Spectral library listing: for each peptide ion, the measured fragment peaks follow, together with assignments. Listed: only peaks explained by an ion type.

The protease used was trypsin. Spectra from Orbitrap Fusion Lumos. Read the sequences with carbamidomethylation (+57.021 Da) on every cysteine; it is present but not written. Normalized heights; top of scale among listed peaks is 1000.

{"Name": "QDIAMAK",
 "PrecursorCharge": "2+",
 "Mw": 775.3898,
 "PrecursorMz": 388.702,
 "m_z": [101.071, 101.107, 104.053, 129.102, 130.086, 147.113, 157.133, 175.090, 185.128, 200.139, 201.123, 203.085, 216.098, 218.149, 226.082, 227.065, 229.119, 244.092, 274.121, 300.155, 316.168, 339.165, 340.149, 349.190, 357.176, 410.203, 411.189, 420.227, 431.194, 533.310, 541.243, 612.279, 630.287, 648.339],
 "intensity": [123, 21, 120, 595, 436, 708, 37, 184, 75, 172, 201, 208, 46, 978, 361, 159, 63, 91, 62, 144, 66, 198, 303, 546, 25, 627, 228, 1000, 26, 215, 264, 48, 22, 116],
 "annotation": ["a(1)", "Imm-K", "Imm-M", "y(1)-H2O", "y(1)-NH3", "y(1)", "IA-CO internal", "AM-CO internal", "IA internal", "y(2)-H2O", "y(2)-NH3", "AM internal", "a(2)", "y(2)", "b(2)-H2O", "b(2)-NH3", "DI internal", "b(2)", "AMA internal", "DIA internal", "IAM internal", "b(3)-H2O", "b(3)-NH3", "y(3)", "b(3)", "b(4)-H2O", "b(4)-NH3", "y(4)", "DIAM internal", "y(5)", "b(5)-H2O", "b(6)-H2O", "b(6)", "y(6)"]}
Est. probability: 99%

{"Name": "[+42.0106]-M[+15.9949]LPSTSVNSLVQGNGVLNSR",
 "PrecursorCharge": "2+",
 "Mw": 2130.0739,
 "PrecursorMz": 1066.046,
 "m_z": [157.097, 167.082, 175.118, 183.148, 185.092, 190.053, 211.143, 262.149, 268.130, 286.140, 303.137, 359.167, 373.171, 376.192, 400.191, 472.240, 489.276, 570.260, 645.367, 759.414, 816.431, 927.462, 944.489, 1026.522, 1043.554, 1156.637, 1243.672, 1340.689, 1357.718, 1456.774, 1457.790, 1543.813, 1644.876],
 "intensity": [74, 49, 127, 50, 102, 935, 92, 203, 341, 93, 280, 74, 68, 195, 125, 80, 340, 176, 197, 89, 803, 234, 984, 57, 711, 248, 474, 250, 1000, 115, 117, 210, 79],
 "annotation": ["GV internal", "PS-H2O internal", "y(1)", "LP-CO internal", "PS internal", "b(1)", "LP internal", "y(2)", "PST-H2O internal", "PST internal", "b(2)", "y(3)-NH3", "PSTS internal", "y(3)", "b(3)", "PSTSV internal", "y(4)", "b(5)-H2O", "y(6)", "y(7)", "y(8)", "y(9)-NH3", "y(9)", "y(10)-NH3", "y(10)", "y(11)", "y(12)", "y(13)-NH3", "y(13)", "y(14)", "y(14) M+1", "y(15)", "y(16)"]}
Est. probability: 99%